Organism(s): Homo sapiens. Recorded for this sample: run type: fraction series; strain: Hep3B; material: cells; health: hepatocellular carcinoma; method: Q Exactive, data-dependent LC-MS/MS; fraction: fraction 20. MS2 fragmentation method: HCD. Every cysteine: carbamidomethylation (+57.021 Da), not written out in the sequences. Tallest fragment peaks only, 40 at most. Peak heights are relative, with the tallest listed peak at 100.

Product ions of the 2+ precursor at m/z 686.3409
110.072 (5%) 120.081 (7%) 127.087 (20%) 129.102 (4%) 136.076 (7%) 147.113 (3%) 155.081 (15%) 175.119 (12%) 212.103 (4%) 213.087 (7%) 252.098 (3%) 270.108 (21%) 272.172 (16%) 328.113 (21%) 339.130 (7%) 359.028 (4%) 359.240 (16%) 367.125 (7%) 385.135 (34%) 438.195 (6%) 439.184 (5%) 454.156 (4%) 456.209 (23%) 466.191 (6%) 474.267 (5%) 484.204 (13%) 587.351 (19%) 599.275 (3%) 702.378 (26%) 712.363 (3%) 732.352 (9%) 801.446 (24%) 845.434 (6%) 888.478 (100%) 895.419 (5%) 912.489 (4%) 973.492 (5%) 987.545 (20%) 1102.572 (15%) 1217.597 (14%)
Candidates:
1. GPDDVSVDIDAIR: 0.99
Mods: none; Backbone bonds with an ion: 10 of 12; Protein: Ubiquitin-protein ligase E3A (UBE3A, Q05086); Order taken from the database: G1-P2, A11-I12
Peak assignments:
175.12 y1
359.24 y3
474.27 y4
587.35 y5
702.38 y6
801.45 y7
888.48 y8
987.55 y9
1102.57 y10
1217.60 y11
155.08 b2
270.11 b3
385.14 b4
484.20 b5
252.10 b3-H2O
367.13 b4-H2O
466.19 b5-H2O
127.09 a2
456.21 a5
213.09 internal PD
328.11 internal PDD